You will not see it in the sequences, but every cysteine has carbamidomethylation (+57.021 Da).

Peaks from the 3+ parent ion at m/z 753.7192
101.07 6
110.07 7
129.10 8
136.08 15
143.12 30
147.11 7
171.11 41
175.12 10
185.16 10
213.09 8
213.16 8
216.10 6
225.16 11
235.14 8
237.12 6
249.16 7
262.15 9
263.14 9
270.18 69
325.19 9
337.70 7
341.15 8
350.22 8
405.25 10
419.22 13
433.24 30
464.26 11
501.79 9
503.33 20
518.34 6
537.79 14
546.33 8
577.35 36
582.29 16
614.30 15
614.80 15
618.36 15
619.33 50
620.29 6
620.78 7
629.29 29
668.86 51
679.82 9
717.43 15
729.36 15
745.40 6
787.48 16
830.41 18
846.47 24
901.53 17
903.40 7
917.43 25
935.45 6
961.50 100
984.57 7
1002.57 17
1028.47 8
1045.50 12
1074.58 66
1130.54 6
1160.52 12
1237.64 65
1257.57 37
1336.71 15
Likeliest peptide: LVHNLPLNTPDQSTFYGGTGK (0.99)
Modifications: none
Monoisotopic mass: 2258.1331 Da
Precursor mass error: +1.2 ppm
Explained intensity: 36%
Observed mass: 2258.136 Da
Peak annotations:
* 1257.57 = y12
* 577.35 = b5
* 629.29 = y12 2+
* 917.43 = y9
* 830.41 = y8
* 1002.57 = b9
* 901.53 = b8
* 582.29 = y6
* 787.48 = b7
* 729.36 = y7
* 136.08 = imm(Y)
* 419.22 = y5
* 1045.50 = y10
* 1160.52 = y11
* 464.26 = b4
* 185.16 = a2
* 501.79 = b9 2+
* 325.19 = NLP internal
* 679.82 = y13 2+
* 213.16 = b2
* 129.10 = y1-H2O
* 341.15 = PDQ internal
* 1028.47 = y10-NH3
* 350.22 = b3
* 110.07 = imm(H)
* 620.78 = y12-NH3 2+
* 337.70 = b6 2+
* 984.57 = b9-H2O
* 147.11 = y1
* 216.10 = GGT internal
* 620.29 = y12-H2O 2+
* 101.07 = imm(Q)
Probably mixed in: GIVYIDEVDKISR [z=2] - b2 171.11, y1 175.12, y2 262.15, b3 270.18, b4 433.24, y4 503.33, b5 546.33, y5 618.36, y6 717.43, y7 846.47, y8 961.50, y9 1074.58, y10 1237.64, y11 1336.71

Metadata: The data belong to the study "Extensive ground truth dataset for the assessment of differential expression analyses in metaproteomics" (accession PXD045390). The digest was prepared with trypsin. Mass spectrometer Orbitrap Exploris 480, fragmentation HCD.